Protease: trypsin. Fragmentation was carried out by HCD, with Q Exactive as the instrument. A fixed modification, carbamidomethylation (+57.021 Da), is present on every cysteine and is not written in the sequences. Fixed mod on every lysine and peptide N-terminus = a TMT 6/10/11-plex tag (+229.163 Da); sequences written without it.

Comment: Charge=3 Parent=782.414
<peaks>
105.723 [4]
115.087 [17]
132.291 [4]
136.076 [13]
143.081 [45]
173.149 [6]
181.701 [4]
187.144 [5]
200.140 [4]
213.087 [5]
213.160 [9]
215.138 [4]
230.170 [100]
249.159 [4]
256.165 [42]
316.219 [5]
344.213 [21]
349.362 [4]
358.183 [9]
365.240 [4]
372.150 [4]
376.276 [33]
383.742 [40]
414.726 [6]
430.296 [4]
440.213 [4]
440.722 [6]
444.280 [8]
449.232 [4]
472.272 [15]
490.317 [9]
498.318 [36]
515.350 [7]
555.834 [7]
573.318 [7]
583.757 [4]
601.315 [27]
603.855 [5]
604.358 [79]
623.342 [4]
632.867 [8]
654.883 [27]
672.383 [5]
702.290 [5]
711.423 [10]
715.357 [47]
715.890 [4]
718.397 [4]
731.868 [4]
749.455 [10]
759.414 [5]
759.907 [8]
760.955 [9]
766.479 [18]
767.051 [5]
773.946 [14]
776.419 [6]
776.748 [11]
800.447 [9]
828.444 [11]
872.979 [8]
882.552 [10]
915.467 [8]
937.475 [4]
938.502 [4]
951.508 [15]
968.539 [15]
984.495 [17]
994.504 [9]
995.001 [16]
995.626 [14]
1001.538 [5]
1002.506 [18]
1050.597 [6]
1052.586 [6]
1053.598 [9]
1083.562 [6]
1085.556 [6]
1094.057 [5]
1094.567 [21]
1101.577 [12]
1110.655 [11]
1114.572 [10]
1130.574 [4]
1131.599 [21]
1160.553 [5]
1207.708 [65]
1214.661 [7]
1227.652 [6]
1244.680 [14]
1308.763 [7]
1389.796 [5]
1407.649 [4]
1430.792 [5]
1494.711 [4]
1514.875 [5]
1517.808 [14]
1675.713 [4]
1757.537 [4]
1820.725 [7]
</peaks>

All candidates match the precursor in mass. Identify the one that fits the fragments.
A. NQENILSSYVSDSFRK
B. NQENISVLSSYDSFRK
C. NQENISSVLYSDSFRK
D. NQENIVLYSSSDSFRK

(C)
b and y ions matched to peaks: 14 for A, 18 for B, 22 for C and 14 for D.

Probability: 90%
Fragment matches: 136.076: imm Y | 230.170: cleaved tag | 316.219: a1 | 344.213: b1 | 372.150: internal-QEN | 376.276: y1 | 383.742: y4++ | 444.280: a2 | 472.272: b2 | 515.350: y2-NH3 | 573.318: a3 | 601.315: b3 | 672.383: y9++ | 715.357: b4 | 715.890: y10++ | 749.455: y4-NH3 | 759.414: y11++ | 759.907: y11++ 13C | 766.479: y4 | 776.419: precursor-H2O+++ | 776.748: precursor-NH3+++ | 800.447: a5 | 828.444: b5 | 872.979: y13++ | 915.467: b6 | 951.508: y6-NH3 | 968.539: y6 | 984.495: b7-H2O | 1001.538: y15++ | 1002.506: b7 | 1083.562: b8-H2O | 1101.577: b8 | 1114.572: y7-NH3 | 1131.599: y7 | 1214.661: b9 | 1227.652: y8-NH3 | 1244.680: y8 | 1430.792: y10 | 1517.808: y11